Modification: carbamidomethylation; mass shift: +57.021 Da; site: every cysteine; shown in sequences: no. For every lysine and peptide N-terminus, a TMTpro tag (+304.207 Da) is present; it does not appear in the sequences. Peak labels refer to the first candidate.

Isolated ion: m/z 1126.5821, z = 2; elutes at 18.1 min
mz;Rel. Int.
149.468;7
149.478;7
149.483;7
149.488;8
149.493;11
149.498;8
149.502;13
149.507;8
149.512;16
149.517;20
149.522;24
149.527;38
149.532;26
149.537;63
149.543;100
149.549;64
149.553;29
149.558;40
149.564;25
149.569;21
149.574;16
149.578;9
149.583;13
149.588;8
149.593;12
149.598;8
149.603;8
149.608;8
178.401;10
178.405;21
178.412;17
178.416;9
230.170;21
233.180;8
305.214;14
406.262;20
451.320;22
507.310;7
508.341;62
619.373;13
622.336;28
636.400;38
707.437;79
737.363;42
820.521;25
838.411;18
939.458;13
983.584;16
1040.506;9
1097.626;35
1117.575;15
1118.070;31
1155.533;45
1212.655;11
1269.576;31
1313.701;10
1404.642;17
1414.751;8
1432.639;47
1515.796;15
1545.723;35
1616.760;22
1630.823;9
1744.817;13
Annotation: 451.320 = y1 +K, 508.341 = y2 +G, 636.400 = y3 +Q, 707.437 = y4 +A, 820.521 = y5 +I, 983.584 = y6 +Y, 1097.626 = y7 +N, 1212.655 = y8 +D, 1313.701 = y9 +T, 1414.751 = y10 +T, 1515.796 = y11 +T, 1630.823 = y12 +D, 406.262 = b1 +T, 507.310 = b2 +T, 622.336 = b3 +D, 737.363 = b4 +D, 838.411 = b5 +T, 939.458 = b6 +T, 1040.506 = b7 +T, 1155.533 = b8 +D, 1269.576 = b9 +N, 1432.639 = b10 +Y, 1545.723 = b11 +I, 1616.760 = b12 +A, 1744.817 = b13 +Q, 619.373 = y3-NH3, 1404.642 = a10, 1117.575 = p-H2O++, 1118.070 = p-NH3++, 305.214 = tag ion
ID: TTDDTTTDNYIAQGK
ID confidence: 99%
Modified residues: only the fixed ones
Molecular formula: C83[13C]14H156N20[15N]4O36
Calculated mass: 2251.1465 Da
Error: +1.4 ppm
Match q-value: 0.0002
Organism: Homo sapiens
Residues the ladder does not order: none

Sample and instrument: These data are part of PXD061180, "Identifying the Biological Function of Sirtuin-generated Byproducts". Origin (species): Homo sapiens. Sample details: strain: HCT116; material: cell lysate; extract: soluble fraction after 48-58 °C heat gradient; multiplexed treatments: water control, O-acetyl-ADP-ribose, ADP-ribose, nicotinamide, NAD, AMP (1 mM each). Protease for the digest: trypsin. Fragment spectra were generated by HCD and measured on Orbitrap Fusion Lumos.